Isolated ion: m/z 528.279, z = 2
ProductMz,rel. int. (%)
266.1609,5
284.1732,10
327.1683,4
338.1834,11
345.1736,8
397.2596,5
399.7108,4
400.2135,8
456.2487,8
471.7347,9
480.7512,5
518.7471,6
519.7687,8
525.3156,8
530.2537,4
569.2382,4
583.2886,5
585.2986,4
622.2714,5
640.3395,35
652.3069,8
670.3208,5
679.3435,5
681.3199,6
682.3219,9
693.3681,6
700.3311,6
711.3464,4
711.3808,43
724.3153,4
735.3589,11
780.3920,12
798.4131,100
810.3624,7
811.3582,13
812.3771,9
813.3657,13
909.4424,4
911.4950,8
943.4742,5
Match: SGLSADQLHK
Assignment confidence: 99%
PTMs: none | Molecular formula: C44H74N14O16 | Intensity explained: 62% | Cleavages seen: 8 of 9 | Order not fixed by the main ion series: S1-G2
Fragment assignments:
284.1732,y2
397.2596,y3
525.3156,y4
640.3395,y5
711.3808,y6
798.4131,y7
399.7108,y7++
911.4950,y8
456.2487,y8++
345.1736,b4
909.4424,b9
266.1609,y2-H2O
693.3681,y6-H2O
780.3920,y7-H2O
327.1683,b4-H2O
519.7687,parent-NH3++

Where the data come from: Taxonomy: Adineta vaga. Recorded for this sample: material: whole animal soluble protein extract. Proteins were cut into peptides with trypsin. Which instrument? timsTOF Pro.